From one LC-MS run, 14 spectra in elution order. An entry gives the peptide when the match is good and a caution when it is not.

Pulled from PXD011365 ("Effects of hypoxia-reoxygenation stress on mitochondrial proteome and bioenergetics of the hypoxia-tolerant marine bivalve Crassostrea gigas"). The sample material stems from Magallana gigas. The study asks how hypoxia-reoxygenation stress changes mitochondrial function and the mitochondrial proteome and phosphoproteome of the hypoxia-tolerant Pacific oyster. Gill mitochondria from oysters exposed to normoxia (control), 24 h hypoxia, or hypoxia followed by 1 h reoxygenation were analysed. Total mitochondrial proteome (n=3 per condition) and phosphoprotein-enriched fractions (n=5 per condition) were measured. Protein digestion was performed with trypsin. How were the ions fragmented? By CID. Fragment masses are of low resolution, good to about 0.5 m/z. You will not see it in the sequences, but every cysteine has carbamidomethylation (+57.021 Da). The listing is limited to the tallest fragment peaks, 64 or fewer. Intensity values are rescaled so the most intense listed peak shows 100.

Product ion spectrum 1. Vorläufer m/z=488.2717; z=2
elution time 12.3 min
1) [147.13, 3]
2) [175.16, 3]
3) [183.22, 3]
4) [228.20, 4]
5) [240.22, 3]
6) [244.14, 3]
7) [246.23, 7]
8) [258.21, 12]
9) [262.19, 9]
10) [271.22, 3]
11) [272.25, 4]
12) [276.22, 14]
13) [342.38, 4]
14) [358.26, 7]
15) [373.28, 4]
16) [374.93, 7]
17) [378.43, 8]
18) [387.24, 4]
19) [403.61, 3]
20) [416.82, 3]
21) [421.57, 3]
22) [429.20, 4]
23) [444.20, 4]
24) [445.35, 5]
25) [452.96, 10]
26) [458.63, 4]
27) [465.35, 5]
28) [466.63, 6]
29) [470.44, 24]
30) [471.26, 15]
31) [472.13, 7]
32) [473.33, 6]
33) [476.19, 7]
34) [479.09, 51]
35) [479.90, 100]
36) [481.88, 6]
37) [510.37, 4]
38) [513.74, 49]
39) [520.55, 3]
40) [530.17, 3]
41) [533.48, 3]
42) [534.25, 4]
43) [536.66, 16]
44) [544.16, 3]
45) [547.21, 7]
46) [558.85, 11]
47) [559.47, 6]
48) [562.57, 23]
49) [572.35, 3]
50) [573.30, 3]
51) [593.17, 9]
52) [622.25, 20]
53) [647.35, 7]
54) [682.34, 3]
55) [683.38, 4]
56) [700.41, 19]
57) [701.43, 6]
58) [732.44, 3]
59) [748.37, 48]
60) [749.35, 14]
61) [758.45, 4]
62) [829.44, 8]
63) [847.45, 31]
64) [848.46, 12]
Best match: KVTLEEEK, very likely, 85% / none of these, long shot, 15%
Marked peaks:
147.13 → y1
228.20 → b2
258.21 → y2-H2O
276.22 → y2
387.24 → y3-H2O
479.09 → precursor-H2O²⁺
534.25 → y4
647.35 → y5
682.34 → b6-H2O
683.38 → b6-NH3
700.41 → b6
701.43 → b6 M+1
748.37 → y6
749.35 → y6 M+1
847.45 → y7
848.46 → y7 M+1

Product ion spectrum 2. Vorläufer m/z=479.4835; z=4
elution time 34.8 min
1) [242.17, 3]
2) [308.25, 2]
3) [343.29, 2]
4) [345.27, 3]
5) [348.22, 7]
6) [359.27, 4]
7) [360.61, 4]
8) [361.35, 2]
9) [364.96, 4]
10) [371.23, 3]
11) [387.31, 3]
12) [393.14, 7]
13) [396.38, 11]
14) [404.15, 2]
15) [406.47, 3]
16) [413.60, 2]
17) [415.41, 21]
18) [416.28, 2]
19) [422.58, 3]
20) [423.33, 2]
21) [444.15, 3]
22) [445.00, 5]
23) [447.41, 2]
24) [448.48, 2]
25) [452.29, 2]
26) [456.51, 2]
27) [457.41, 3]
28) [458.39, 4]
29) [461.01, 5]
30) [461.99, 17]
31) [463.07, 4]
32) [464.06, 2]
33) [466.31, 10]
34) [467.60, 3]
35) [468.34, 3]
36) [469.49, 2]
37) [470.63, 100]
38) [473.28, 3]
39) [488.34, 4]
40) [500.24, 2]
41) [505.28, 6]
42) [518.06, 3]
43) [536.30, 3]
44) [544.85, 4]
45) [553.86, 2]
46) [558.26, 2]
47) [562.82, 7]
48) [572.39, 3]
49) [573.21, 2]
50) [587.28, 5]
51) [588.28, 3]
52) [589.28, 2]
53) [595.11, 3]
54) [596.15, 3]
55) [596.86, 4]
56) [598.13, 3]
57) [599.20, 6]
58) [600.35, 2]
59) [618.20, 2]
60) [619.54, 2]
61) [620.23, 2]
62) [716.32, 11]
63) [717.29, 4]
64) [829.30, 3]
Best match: unknown

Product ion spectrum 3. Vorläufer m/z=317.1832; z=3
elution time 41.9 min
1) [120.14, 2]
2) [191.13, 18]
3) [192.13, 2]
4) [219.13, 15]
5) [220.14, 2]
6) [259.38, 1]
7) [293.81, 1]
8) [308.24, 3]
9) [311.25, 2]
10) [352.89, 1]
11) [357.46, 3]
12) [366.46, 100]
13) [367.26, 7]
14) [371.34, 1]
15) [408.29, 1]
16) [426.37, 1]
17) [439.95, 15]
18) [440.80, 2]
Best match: none found

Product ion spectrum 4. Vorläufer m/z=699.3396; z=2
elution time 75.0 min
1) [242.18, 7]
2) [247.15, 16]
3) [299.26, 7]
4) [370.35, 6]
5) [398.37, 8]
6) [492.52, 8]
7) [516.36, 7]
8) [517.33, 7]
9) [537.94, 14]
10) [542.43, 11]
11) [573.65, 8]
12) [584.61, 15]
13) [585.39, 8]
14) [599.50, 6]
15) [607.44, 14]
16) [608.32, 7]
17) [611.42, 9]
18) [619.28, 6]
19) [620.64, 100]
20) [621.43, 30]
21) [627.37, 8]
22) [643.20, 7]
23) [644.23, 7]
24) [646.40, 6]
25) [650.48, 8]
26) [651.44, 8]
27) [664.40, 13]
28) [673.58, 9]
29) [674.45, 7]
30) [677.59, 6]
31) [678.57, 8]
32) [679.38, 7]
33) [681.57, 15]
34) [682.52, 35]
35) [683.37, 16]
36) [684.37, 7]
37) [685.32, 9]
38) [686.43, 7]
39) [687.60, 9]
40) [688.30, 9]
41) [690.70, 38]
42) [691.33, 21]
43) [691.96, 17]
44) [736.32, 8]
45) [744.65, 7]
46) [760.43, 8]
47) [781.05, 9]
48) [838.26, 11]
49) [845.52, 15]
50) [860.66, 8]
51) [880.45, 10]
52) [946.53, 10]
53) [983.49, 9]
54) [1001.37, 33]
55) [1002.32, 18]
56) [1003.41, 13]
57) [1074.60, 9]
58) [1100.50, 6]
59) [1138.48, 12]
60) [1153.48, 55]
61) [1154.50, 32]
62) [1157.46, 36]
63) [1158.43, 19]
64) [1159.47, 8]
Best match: none found

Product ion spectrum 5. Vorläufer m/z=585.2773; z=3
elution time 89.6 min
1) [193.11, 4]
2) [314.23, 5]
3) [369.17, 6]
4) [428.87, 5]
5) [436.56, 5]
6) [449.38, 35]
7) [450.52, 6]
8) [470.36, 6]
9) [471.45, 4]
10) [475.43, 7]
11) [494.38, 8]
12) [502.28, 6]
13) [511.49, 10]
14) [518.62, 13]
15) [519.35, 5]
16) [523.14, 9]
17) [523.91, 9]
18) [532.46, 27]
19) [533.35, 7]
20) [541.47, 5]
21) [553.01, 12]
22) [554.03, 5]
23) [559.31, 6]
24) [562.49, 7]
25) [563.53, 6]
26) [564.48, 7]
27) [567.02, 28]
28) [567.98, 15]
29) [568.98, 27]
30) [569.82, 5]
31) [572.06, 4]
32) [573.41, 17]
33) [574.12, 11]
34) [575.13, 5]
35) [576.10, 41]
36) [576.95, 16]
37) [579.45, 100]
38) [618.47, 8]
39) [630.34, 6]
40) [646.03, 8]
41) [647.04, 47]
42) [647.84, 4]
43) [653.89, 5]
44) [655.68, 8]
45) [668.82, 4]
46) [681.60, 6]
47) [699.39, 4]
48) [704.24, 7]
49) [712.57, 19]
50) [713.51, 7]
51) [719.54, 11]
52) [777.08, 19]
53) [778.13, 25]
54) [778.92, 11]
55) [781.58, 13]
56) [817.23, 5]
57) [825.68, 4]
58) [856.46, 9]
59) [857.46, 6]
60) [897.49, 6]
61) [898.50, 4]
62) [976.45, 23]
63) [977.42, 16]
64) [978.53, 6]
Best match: unassigned

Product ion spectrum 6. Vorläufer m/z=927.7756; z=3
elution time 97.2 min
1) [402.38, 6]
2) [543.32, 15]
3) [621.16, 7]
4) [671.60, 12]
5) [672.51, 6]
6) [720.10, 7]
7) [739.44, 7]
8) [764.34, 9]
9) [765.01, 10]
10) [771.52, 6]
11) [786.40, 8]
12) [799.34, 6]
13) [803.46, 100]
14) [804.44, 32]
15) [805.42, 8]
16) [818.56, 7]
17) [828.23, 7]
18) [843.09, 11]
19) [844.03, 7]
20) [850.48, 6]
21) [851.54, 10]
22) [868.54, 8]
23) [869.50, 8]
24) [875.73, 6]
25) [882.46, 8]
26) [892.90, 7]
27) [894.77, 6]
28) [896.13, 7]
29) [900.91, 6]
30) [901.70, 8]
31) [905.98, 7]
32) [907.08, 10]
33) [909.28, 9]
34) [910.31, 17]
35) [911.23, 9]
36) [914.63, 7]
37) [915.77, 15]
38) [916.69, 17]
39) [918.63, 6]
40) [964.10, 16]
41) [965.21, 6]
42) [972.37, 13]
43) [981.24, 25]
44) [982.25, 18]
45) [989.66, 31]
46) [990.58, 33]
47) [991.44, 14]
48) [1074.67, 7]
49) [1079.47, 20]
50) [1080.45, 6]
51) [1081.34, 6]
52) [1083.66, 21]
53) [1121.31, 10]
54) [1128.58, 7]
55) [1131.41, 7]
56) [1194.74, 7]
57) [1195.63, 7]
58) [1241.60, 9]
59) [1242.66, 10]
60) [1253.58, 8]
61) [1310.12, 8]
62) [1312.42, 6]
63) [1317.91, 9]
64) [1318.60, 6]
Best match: no confident match

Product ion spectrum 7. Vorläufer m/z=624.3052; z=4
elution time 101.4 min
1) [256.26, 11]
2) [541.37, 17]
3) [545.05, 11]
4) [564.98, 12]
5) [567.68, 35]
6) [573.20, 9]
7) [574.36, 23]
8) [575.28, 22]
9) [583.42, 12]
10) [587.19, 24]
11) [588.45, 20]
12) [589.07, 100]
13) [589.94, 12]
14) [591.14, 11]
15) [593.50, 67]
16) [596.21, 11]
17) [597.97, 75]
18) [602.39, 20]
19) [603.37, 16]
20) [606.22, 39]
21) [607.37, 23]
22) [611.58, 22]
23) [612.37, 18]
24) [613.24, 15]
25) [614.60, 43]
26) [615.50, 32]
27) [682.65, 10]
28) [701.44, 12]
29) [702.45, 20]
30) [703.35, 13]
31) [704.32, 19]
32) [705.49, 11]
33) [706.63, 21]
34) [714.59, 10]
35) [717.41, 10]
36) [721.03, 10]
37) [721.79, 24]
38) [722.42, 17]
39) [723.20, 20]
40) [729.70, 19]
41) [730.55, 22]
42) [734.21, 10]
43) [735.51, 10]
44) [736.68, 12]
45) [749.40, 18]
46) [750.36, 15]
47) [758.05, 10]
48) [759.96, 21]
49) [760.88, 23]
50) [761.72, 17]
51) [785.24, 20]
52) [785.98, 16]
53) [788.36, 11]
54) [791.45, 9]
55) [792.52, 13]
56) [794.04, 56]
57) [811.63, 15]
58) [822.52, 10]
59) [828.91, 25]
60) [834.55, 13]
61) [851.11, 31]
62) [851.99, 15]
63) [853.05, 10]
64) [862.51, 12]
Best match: no confident match

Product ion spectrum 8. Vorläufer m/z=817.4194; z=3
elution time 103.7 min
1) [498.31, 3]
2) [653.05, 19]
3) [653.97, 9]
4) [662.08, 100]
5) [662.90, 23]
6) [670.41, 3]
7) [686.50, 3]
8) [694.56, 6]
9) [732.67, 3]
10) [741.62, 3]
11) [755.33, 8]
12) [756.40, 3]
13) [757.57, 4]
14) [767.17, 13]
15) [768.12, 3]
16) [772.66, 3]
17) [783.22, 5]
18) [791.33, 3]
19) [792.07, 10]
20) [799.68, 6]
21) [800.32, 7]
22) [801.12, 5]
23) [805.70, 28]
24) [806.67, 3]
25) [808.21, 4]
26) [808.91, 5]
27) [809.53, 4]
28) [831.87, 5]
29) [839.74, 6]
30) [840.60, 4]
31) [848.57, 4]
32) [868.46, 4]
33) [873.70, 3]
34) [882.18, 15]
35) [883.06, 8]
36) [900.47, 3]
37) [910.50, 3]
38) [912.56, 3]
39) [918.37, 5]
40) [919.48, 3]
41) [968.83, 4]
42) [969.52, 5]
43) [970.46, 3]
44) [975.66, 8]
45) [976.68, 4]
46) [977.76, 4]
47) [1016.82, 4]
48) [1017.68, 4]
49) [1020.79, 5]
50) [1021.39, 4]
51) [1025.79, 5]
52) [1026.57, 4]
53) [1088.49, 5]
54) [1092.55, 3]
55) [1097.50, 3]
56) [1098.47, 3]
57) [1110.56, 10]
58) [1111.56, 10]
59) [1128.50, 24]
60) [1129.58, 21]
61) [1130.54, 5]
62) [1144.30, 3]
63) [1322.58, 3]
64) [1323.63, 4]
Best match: LTSVTWTEPIPQGATIQESTYK, very likely, 90%
Marked peaks:
498.31 → y4
653.05 → y12-H2O²⁺
662.08 → y12²⁺
755.33 → y6
756.40 → y6 M+1
767.17 → y14²⁺
792.07 → b15²⁺
868.46 → y7
882.18 → y16²⁺
900.47 → b8-H2O
918.37 → b8
919.48 → b8 M+1
969.52 → y8
970.46 → y8 M+1
1097.50 → y10
1098.47 → y10 M+1
1110.56 → b10-H2O
1111.56 → b10-NH3
1128.50 → b10
1129.58 → b10 M+1
1322.58 → y12

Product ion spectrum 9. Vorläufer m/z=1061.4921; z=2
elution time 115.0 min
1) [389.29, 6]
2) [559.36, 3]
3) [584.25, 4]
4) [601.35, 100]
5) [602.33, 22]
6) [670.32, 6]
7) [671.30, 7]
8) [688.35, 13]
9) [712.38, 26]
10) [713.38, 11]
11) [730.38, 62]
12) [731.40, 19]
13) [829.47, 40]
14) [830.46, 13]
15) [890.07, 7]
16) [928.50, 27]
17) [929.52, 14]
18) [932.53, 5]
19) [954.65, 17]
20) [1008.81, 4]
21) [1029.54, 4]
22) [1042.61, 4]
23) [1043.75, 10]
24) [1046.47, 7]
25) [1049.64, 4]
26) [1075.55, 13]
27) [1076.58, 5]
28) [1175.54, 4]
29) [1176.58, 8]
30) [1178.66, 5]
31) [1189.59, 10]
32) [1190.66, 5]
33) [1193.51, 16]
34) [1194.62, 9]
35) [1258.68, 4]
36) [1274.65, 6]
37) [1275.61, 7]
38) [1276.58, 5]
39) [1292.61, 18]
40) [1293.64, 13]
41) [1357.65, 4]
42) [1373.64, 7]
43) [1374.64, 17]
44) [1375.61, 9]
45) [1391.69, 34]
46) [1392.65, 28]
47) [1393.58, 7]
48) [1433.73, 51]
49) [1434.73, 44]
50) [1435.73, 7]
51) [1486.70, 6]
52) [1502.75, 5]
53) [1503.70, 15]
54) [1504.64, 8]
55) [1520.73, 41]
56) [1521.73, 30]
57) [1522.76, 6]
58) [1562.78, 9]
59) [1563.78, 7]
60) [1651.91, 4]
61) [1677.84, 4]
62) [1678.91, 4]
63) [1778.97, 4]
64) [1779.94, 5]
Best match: no confident match

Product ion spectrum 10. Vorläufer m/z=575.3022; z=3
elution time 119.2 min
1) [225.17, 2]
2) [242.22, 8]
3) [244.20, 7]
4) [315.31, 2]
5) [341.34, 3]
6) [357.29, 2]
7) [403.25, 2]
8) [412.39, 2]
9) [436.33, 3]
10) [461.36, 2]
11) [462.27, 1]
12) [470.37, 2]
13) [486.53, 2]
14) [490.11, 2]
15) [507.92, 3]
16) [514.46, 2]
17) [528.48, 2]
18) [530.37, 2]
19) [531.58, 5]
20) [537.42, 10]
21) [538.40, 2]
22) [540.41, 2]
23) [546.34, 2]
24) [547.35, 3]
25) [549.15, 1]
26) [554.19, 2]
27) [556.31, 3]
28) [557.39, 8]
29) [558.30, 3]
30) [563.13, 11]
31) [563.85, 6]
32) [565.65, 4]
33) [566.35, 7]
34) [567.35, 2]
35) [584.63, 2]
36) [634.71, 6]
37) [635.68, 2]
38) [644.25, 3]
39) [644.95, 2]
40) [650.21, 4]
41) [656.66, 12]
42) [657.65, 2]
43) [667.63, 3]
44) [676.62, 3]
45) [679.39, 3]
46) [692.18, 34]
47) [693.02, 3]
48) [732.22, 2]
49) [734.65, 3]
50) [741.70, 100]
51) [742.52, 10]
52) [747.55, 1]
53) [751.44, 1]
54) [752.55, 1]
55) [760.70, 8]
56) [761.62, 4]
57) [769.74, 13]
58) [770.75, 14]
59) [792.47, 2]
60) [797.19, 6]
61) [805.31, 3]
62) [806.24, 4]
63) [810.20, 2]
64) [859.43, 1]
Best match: none found

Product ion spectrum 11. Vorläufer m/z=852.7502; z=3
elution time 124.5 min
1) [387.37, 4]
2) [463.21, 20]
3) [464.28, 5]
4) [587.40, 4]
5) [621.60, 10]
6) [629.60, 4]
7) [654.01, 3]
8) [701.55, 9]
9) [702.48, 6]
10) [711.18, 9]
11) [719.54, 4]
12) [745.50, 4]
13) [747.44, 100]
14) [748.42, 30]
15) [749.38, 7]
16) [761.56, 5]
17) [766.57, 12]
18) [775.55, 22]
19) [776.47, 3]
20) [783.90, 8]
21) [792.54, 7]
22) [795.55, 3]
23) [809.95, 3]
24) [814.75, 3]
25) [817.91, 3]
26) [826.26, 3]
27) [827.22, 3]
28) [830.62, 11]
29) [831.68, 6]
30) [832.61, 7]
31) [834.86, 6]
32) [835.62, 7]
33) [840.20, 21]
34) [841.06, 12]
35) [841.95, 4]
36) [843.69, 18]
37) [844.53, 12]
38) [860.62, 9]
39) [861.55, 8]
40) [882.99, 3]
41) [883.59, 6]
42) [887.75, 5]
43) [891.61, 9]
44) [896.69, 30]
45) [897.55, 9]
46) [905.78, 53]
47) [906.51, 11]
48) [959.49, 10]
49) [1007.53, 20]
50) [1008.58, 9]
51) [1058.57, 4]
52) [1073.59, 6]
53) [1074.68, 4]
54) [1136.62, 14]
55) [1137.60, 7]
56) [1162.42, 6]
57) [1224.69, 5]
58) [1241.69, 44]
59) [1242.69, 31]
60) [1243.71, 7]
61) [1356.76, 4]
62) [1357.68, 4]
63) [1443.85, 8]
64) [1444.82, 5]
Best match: LLHYIDQSADTYEFIPMDAVSK, very likely, 90%
Marked peaks:
387.37 → y4-NH3
629.60 → b11²⁺
711.18 → b12²⁺
747.44 → y7
748.42 → y7 M+1
766.57 → b13-H2O²⁺
775.55 → b13²⁺
840.20 → b14-H2O²⁺
860.62 → y8
883.59 → b7
896.69 → b15-H2O²⁺
905.78 → b15²⁺
1007.53 → y9
1008.58 → y9 M+1
1136.62 → y10
1137.60 → y10 M+1

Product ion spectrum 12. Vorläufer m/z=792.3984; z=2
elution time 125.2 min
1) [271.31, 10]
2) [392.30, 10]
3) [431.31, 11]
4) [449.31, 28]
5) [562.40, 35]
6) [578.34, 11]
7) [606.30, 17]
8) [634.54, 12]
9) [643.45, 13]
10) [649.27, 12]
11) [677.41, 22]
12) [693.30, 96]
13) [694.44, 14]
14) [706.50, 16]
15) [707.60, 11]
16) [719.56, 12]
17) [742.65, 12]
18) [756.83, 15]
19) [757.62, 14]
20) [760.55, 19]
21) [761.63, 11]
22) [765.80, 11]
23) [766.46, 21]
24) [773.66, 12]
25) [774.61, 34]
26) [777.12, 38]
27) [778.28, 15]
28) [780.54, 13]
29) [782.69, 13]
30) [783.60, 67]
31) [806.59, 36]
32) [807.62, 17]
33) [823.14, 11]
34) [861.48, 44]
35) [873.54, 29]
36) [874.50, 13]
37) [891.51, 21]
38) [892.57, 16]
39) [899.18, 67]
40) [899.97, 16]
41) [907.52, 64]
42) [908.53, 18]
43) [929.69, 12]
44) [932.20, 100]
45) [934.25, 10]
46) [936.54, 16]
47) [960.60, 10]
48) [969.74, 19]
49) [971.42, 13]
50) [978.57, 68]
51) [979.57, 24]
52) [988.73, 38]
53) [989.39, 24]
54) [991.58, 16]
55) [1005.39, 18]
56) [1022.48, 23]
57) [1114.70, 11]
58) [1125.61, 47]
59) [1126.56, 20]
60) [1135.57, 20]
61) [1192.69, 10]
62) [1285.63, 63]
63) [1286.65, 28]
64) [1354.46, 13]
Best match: unassigned

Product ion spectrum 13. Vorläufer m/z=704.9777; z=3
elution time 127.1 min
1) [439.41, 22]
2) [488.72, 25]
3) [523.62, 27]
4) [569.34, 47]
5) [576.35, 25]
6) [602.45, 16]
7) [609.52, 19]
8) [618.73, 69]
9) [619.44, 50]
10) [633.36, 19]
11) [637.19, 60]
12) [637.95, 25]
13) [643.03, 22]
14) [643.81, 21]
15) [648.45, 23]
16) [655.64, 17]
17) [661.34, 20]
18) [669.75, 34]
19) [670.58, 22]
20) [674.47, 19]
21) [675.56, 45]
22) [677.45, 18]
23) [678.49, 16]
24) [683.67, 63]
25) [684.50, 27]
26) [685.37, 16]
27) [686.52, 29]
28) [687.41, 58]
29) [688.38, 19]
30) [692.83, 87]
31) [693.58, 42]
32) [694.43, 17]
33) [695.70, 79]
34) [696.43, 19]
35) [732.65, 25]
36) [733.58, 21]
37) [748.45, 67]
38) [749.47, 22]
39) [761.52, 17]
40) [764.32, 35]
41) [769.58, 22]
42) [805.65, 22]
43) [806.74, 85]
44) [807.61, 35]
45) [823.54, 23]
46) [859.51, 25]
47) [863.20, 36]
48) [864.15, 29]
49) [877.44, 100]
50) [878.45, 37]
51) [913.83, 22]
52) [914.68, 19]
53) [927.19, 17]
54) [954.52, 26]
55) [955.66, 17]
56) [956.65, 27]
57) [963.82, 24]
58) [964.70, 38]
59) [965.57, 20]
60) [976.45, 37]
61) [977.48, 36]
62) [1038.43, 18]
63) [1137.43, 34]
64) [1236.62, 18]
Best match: unassigned

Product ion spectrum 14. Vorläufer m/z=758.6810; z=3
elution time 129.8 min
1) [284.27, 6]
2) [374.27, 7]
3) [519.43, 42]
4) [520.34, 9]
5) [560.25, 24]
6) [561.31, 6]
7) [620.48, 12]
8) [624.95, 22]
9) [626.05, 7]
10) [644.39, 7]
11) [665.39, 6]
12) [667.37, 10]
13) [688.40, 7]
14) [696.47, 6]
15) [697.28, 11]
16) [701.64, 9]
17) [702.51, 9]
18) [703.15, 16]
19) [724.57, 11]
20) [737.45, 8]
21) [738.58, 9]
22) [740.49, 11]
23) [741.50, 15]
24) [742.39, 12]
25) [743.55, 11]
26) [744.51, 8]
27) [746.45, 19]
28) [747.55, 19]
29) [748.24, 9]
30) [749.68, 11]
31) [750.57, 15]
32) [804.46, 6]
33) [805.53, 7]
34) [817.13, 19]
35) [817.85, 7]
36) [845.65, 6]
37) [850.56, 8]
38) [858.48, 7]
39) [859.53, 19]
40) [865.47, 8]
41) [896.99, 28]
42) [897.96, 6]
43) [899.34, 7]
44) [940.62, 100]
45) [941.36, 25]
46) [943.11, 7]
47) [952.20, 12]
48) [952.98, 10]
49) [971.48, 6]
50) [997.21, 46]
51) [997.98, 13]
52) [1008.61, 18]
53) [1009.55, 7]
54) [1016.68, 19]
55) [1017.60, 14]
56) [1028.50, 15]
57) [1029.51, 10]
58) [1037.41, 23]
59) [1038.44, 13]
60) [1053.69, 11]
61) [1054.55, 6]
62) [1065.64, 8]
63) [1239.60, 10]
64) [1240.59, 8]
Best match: none found